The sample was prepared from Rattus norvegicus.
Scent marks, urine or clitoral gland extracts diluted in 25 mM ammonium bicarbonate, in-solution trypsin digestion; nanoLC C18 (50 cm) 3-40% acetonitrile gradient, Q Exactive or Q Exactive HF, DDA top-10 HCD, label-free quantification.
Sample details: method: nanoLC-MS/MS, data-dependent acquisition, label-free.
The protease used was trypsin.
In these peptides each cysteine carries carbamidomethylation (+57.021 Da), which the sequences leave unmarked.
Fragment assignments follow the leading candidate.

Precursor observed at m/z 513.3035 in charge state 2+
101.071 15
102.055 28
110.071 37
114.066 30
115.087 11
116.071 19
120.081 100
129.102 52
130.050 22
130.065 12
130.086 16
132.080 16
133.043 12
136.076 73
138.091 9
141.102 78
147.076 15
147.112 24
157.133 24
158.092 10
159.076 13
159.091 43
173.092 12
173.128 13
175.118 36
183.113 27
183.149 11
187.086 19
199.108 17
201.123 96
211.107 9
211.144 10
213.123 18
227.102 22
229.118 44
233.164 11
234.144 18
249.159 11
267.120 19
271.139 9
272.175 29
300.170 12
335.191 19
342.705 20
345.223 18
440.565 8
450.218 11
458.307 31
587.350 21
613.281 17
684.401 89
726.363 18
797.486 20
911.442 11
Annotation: 175.12: y1 +R, 345.22: y3 +GI, 458.31: y4 +L, 587.35: y5 +E, 684.40: y6 +P, 342.71: y6++, 797.49: y7 +L, 229.12: b2 +EV, 158.09: y1-NH3, 211.11: b2-H2O, 102.06: a1, 201.12: a2
Likeliest peptide: EVLPELGIR
Certainty: confident
Not ruled out: none found
Formula: C46H80N12O14 | Monoisotopic mass: 1024.5917 Da | Precursor error: +0.7 ppm | Intensity explained: 30% | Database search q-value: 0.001 | Neutral mass: 1024.592 Da | Peptide ends: one end was not made by the enzyme | Order not shown by the fragments: E1-V2, G7-I8